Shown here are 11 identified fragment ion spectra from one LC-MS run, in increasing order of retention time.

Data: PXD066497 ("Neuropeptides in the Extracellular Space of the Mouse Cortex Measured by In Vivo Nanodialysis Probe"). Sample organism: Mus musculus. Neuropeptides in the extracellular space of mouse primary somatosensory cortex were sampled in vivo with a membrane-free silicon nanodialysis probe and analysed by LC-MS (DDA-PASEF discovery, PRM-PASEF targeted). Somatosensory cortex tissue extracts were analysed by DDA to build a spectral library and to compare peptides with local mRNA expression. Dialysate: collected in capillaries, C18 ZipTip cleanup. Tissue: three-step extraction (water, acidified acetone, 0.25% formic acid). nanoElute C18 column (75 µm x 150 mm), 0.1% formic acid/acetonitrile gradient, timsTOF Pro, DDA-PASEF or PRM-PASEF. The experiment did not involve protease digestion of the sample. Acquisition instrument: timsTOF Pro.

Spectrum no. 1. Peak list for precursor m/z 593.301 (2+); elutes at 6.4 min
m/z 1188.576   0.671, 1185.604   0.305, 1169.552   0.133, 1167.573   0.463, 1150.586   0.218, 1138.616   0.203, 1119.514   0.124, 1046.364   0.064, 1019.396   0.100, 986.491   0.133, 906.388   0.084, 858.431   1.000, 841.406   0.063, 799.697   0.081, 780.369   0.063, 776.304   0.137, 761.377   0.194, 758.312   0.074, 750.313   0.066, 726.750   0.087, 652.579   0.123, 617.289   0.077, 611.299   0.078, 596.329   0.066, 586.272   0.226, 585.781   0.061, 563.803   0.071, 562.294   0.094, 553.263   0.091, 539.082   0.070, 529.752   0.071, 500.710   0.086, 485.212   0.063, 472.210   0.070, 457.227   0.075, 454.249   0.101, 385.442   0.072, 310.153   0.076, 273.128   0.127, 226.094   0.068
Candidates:
- QAGAPQATRQAS	90%
Protein: Synapsin-1 (Syn1, O88935)
Residues: 557-568
Fragment assignments:
* 562.294 = y5
* 761.377 = y7
* 858.431 = y8
* 986.491 = y10
* 553.263 = b6
* 841.406 = y8-NH3
* 310.153 = b4-H2O

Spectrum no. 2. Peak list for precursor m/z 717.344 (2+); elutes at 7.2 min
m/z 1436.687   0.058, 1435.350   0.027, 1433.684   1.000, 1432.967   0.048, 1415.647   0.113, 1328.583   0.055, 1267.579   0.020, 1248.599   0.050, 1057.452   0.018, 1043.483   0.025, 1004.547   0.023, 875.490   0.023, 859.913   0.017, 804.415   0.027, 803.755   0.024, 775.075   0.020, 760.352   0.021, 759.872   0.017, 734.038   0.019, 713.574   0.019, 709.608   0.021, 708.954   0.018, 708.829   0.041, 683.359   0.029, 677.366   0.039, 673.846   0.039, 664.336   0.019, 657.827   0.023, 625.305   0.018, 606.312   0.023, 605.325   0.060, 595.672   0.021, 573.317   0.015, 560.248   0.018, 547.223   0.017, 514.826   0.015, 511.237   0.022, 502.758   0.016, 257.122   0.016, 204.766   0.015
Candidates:
- ANEDEAKAETIRS	90%
Protein: Synapsin-2 (Syn2, Q64332)
Residues: 563-575
Fragment assignments:
* 605.325 = y5
* 875.490 = y8
* 1004.547 = y9
* 1248.599 = y11
* 708.829 = p-NH3^2
* 1433.684 = p

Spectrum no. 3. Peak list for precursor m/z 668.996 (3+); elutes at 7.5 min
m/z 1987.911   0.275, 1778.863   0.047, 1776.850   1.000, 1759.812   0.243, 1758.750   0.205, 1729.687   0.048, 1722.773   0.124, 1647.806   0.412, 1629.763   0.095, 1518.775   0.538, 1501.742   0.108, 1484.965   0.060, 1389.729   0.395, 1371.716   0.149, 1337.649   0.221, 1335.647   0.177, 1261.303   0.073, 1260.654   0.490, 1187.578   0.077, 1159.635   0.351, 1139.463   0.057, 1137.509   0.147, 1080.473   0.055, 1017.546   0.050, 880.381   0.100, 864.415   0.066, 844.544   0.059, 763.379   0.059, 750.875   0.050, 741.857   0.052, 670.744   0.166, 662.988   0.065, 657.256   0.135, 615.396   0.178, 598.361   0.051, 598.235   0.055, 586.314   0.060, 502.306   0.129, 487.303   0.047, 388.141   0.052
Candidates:
- EVEEEETGEETKIKARQ	99%
Protein: Nucleosome assembly protein 1-like 1 (Nap1l1, P28656)
Residues: 21-37
Fragment assignments:
* 502.306 = y4
* 615.396 = y5
* 844.544 = y7
* 1159.635 = y10
* 1389.729 = y12
* 1518.775 = y13
* 1647.806 = y14
* 1776.850 = y15
* 598.361 = y5-NH3
* 1371.716 = y12-H2O
* 1501.742 = y13-NH3
* 750.875 = y13-H2O^2
* 1759.812 = y15-NH3
* 598.235 = b5-H2O
* 662.988 = p-H2O^3

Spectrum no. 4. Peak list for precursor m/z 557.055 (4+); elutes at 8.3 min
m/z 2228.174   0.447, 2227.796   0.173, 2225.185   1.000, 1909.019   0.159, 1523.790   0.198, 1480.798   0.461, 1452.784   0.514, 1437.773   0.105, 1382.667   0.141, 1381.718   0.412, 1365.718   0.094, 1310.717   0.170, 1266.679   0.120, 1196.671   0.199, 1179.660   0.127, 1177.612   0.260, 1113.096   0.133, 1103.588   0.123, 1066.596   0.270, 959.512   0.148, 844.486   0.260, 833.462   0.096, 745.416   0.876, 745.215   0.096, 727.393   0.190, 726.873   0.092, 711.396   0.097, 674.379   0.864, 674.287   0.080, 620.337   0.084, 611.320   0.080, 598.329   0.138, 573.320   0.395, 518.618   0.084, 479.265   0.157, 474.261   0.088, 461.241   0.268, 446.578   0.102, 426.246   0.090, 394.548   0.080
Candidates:
- RRPSPKESKEADVATVRLGE	90%
Protein: Secretogranin-1 (Chgb, P16014)
Residues: 311-330
Fragment assignments:
* 474.261 = y4
* 674.379 = y6
* 745.416 = y7
* 844.486 = y8
* 959.512 = y9
* 426.246 = b7^2
* 1066.596 = b9
* 598.329 = b10^2
* 1266.679 = b11
* 1381.718 = b12
* 461.241 = b12^3
* 1480.798 = b13
* 833.462 = b7-H2O
* 1452.784 = a13
* 1113.096 = p^2
* 2225.185 = p

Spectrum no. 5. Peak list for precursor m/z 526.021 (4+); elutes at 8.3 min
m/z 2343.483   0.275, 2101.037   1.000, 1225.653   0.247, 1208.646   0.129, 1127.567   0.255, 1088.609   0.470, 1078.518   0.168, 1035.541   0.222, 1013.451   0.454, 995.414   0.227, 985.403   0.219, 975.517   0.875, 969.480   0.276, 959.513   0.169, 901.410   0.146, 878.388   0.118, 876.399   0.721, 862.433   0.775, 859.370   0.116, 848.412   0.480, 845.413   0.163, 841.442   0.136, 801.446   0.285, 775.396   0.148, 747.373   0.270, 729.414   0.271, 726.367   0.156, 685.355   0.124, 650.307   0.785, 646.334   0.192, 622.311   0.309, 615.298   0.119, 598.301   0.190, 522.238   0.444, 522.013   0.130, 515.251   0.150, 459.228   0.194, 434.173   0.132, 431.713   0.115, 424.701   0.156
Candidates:
- YMRAQPEHIISEGRGKTQ	90%
Protein: 3-mercaptopyruvate sulfurtransferase (Mpst, Q99J99)
Residues: 280-297
Fragment assignments:
* 775.396 = y7
* 862.433 = y8
* 975.517 = y9
* 1088.609 = y10
* 1225.653 = y11
* 650.307 = b5
* 747.373 = b6
* 876.399 = b7
* 1013.451 = b8
* 845.413 = y8-NH3
* 1208.646 = y11-NH3
* 859.370 = b7-NH3
* 969.480 = b17-NH3^2
* 622.311 = a5
* 2101.037 = p

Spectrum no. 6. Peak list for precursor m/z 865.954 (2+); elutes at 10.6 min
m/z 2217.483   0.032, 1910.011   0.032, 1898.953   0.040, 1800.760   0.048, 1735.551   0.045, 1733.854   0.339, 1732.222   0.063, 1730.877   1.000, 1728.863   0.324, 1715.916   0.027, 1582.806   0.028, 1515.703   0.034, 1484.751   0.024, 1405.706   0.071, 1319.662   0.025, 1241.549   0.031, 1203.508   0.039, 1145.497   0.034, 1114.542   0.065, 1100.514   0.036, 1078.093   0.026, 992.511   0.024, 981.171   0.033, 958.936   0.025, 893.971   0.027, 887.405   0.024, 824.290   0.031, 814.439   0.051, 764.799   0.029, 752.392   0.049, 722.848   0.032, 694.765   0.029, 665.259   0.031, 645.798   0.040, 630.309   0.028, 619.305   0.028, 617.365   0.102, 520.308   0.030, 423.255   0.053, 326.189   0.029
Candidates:
- NLKESNKGNEPPPPPL	90%
Protein: E3 ubiquitin-protein ligase KCMF1 (Kcmf1, Q80UY2)
Residues: 366-381
Fragment assignments:
* 423.255 = y4
* 520.308 = y5
* 617.365 = y6
* 752.392 = y14^2
* 814.439 = b7
* 1114.542 = b10
* 1405.706 = b13
* 1484.751 = b14-H2O
* 1582.806 = b15-NH3

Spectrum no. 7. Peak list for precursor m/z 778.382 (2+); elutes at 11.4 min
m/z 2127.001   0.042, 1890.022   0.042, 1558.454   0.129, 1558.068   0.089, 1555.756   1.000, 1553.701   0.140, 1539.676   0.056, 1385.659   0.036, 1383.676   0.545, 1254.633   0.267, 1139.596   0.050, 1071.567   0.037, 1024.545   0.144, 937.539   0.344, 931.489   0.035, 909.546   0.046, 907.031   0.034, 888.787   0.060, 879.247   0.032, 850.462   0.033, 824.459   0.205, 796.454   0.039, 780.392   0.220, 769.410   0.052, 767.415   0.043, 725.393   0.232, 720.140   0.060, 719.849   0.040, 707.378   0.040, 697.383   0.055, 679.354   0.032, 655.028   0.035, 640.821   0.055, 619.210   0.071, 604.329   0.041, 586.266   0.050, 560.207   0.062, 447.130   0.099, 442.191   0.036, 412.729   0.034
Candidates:
- PTRSPSVVISDDEPG	90%
Protein: Hypoxanthine-guanine phosphoribosyltransferase (Hprt1, P00493)
Residues: 2-16
Fragment assignments:
* 619.210 = y6
* 725.393 = b7
* 824.459 = b8
* 412.729 = b8^2
* 937.539 = b9
* 1139.596 = b11
* 1254.633 = b12
* 1383.676 = b13
* 707.378 = b7-H2O
* 909.546 = a9
* 1555.756 = p
* 447.130 = int SDDE

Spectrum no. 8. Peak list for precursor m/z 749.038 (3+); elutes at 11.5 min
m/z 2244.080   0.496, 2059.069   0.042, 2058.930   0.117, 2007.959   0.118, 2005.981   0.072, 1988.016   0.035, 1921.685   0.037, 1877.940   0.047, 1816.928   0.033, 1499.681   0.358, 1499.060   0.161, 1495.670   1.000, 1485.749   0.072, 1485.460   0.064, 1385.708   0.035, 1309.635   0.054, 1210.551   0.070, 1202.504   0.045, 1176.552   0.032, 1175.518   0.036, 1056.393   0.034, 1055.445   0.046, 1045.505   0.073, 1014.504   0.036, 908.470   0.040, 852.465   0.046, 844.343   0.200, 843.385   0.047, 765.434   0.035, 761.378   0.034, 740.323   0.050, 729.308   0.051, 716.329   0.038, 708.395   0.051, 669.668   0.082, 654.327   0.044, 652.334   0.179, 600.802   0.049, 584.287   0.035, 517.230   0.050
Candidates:
- GEDKSNIKAAWGKIGGHGAEYG	90%
Fragment assignments:
* 1045.505 = y11
* 908.470 = y18^2
* 2059.069 = y20
* 517.230 = b5
* 1014.504 = b10
* 600.802 = b11^2
* 1385.708 = b13
* 1877.940 = b19
* 729.308 = y8-H2O

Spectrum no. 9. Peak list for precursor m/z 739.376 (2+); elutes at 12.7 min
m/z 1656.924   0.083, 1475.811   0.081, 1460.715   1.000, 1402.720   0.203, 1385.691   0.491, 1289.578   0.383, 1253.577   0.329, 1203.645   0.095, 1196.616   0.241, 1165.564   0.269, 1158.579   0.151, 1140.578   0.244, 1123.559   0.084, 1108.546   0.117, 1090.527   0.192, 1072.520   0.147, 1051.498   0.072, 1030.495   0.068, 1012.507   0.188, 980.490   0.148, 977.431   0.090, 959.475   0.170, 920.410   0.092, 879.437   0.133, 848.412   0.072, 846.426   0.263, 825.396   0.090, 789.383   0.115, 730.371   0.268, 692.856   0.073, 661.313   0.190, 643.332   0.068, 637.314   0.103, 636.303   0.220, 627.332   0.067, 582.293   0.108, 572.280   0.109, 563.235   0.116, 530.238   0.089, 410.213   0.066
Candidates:
- QALGGATKDMGKMLG	99%
Fragment assignments:
* 879.437 = y8
* 980.490 = y9
* 1108.546 = y11
* 1165.564 = y12
* 1030.495 = b11
* 1158.579 = b12
* 1402.720 = b14
* 1090.527 = y11-H2O
* 582.293 = b7-NH3
* 825.396 = b9-NH3
* 1140.578 = b12-H2O
* 636.303 = b13-H2O^2
* 1385.691 = b14-NH3
* 692.856 = b14-H2O^2
* 730.371 = p-H2O^2

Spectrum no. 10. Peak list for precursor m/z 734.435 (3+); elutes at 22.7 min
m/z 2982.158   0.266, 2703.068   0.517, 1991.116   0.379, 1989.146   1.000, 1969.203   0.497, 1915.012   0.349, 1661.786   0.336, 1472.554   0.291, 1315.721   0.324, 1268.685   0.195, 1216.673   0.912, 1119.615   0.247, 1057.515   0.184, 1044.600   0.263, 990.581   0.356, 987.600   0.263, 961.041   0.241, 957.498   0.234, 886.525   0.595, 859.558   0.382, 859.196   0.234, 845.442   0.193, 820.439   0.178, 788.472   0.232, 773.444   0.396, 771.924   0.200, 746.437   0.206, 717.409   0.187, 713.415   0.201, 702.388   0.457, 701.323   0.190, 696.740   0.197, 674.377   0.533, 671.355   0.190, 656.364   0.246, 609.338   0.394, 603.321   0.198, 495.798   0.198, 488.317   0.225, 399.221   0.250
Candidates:
- IVADLFKVVPEMTEILKKK	90%
Protein: Electron transfer flavoprotein subunit alpha, mitochondrial (Etfa, Q99LC5)
Residues: 315-333
Fragment assignments:
* 859.558 = y7
* 990.581 = y8
* 495.798 = y8^2
* 1119.615 = y9
* 1216.673 = y10
* 1989.146 = y17
* 1044.600 = y18^2
* 696.740 = y18^3
* 399.221 = b4
* 886.525 = b8
* 488.317 = int LFKV

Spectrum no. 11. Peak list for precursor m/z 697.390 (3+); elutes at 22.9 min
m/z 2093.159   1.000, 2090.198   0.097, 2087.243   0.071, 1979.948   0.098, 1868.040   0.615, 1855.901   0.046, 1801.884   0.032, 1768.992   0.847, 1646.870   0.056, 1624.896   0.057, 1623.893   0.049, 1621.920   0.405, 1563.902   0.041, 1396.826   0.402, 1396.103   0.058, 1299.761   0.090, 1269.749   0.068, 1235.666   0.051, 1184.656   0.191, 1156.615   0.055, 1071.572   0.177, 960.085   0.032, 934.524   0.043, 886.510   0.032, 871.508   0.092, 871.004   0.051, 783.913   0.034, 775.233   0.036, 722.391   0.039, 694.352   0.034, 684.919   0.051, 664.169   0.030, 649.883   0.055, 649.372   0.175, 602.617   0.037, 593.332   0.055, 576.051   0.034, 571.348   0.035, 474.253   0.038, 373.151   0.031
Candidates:
- LLREHWVHILVPAGFVFG	90%
Protein: NADH dehydrogenase [ubiquinone] 1 beta subcomplex subunit 1 (Ndufb1, P0DN34)
Residues: 6-23
Fragment assignments:
* 694.352 = y7
* 649.372 = b5
* 934.524 = b7
* 1071.572 = b8
* 1184.656 = b9
* 1396.826 = b11
* 1621.920 = b14
* 1768.992 = b15
* 1868.040 = b16